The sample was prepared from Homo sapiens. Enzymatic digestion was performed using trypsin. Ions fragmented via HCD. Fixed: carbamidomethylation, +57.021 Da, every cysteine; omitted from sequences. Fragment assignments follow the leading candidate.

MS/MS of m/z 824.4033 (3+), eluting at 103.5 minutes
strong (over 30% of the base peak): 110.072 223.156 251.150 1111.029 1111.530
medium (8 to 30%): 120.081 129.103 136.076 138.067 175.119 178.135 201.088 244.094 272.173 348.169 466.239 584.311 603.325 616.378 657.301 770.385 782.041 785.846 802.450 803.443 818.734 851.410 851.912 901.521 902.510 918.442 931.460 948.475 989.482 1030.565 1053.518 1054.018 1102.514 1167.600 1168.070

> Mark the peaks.
y_5+: 616.378
y_7+ +GE: 802.450
y_8+ +V: 901.521
y_9+ +E: 1030.565
y_10+ +H: 1167.600
y_10++: 584.311
y_14++: 851.410
y_16++ +YI: 989.482
y_18++ +GA: 1053.518
y_19++ +D: 1111.029
b_2+ +HI: 251.150
b_6+: 657.301
b_7+ +I: 770.385
b_13++: 785.846
y_1-H2O+: 129.103
y_19-NH3++: 1102.514
b_3-H2O+: 348.169
a_2+: 223.156
precursor-NH3+++: 818.734
internal EA: 201.088
internal NE: 244.094
imm. H: 110.072
imm. Y: 136.076
y_14++ M+1: 851.912
y_18++ M+1: 1054.018
y_19++ M+1: 1111.530

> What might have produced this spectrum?
HIDGAYIYQNEHEVGEAIREK - 99%

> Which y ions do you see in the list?
y5, y7, y8, y9, y10, y14, y16, y18 and y19.

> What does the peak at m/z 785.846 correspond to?
Peak at m/z 785.846, assigned b_13++: the first 13 residues (HIDGAYIYQNEHE), charge 2+.

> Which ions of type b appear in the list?
b2, b6, b7 and b13.